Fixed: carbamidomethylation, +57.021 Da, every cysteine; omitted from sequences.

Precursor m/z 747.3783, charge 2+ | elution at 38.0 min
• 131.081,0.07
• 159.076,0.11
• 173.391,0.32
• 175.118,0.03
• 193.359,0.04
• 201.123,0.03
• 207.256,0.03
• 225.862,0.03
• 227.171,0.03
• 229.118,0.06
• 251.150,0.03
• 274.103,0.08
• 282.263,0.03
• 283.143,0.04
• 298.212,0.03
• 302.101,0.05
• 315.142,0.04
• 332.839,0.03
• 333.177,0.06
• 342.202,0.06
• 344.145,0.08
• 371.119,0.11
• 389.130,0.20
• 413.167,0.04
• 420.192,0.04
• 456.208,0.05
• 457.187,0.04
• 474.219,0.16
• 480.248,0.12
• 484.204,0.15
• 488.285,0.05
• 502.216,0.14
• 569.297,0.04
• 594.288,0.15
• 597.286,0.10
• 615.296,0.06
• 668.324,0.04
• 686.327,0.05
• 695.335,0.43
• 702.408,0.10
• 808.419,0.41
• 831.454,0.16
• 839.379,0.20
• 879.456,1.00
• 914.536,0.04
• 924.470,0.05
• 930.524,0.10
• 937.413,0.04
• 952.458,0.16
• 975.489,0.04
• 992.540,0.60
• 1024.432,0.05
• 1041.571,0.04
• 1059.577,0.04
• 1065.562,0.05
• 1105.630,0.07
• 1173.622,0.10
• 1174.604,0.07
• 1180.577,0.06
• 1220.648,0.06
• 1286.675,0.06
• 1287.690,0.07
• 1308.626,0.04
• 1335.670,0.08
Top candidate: SADDLLAITNFGQ[Deamidated]K
Chance of being right: 95%
Chemical formula: C65H104N16O24 | Matched intensity: 65% | Cleavages seen: 10 of 13 | Protein: DNA-directed RNA polymerase subunit alpha (rpoA, A0A0D8FWV2) | Taxon: Ferrimicrobium acidiphilum
Peak labels:
131.08  a2
159.08  b2
201.12  internal-DL-28
229.12  internal-DL
274.10  b3
298.21  internal-LLA
302.10  internal-ADD
333.18  y3
342.20  internal-DLL
344.15  internal-DDL
371.12  b4-18
389.13  b4
474.22  a5
480.25  y4
484.20  b5-18
502.22  b5
594.29  y5
597.29  b6-18
615.30  b6
668.32  b7-18
686.33  b7
695.34  y6
808.42  y7
879.46  y8
992.54  y9
1105.63  y10
1220.65  y11
1335.67  y12

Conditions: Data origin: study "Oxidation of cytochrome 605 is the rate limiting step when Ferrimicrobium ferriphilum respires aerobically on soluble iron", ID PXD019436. Sample organism: Ferrimicrobium acidiphilum DSM 19497. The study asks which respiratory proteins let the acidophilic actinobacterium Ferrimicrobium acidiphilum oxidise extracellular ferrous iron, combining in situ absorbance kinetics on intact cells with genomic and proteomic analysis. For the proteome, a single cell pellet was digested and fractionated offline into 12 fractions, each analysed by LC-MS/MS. Sample details: run type: fraction series; strain: DSM 19497; material: cells; fraction: basic reverse phase fraction 10. Proteins were digested with trypsin. Mass spectrometer: Orbitrap Fusion. Fragmentation method: HCD.